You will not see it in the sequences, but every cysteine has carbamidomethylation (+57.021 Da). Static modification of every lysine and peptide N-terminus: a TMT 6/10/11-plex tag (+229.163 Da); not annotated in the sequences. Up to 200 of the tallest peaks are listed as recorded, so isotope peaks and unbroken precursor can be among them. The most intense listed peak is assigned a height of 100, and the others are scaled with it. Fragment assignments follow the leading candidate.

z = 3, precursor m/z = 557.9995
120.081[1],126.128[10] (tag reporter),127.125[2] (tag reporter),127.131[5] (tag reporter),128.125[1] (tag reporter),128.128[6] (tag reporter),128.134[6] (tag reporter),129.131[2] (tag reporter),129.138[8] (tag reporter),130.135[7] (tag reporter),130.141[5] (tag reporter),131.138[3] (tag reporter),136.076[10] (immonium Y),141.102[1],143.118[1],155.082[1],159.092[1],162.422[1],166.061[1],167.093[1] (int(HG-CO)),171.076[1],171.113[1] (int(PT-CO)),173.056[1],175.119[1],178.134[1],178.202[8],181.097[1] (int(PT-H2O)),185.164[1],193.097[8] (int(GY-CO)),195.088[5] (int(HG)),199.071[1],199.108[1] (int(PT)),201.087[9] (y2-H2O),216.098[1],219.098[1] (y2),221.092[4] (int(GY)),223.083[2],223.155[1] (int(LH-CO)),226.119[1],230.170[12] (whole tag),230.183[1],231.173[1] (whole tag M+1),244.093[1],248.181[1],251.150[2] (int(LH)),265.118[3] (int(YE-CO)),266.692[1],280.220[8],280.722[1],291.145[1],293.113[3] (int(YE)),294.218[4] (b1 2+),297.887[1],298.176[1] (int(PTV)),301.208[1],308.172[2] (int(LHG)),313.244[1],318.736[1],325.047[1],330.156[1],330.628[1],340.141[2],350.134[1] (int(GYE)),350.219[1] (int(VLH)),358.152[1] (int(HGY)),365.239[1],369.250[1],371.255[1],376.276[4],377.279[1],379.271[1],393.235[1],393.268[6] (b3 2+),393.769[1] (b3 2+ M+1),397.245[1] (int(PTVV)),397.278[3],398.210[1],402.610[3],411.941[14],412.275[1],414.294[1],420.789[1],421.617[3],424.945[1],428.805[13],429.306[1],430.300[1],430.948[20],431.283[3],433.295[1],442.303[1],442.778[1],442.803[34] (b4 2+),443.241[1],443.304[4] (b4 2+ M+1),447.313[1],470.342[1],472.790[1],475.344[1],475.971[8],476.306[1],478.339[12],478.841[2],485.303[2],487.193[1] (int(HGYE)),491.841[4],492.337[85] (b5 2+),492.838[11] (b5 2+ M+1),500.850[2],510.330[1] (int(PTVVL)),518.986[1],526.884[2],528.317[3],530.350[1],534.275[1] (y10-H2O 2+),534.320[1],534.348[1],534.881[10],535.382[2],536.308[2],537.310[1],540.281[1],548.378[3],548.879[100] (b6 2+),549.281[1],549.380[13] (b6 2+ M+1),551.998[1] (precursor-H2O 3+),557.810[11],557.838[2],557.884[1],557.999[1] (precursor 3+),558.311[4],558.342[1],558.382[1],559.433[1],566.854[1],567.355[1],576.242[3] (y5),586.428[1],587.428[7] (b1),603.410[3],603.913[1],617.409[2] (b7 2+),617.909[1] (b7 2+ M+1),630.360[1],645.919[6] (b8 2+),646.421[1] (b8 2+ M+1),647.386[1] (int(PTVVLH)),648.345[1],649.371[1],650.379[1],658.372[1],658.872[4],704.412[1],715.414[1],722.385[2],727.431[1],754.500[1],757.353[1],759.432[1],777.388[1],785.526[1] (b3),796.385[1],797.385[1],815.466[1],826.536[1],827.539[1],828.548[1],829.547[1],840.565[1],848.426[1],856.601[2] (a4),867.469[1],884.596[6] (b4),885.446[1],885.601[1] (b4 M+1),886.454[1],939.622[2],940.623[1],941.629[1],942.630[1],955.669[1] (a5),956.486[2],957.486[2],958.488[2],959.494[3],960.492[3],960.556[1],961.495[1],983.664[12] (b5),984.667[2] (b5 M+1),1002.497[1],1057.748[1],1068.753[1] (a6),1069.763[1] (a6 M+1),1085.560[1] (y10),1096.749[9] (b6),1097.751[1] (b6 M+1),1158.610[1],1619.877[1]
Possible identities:
#1 KPTVVLHGYEA	secure, 99%
Mods: only the fixed ones
Calculated mass: 1670.9761 Da
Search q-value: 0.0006
Neutral mass: 1670.977 Da
Residues the ladder does not order: P2-T3, E10-A11

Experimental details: The origin of the sample is Mus musculus. The protease here was trypsin. Precursors were fragmented using HCD; instrument: Orbitrap Fusion Lumos.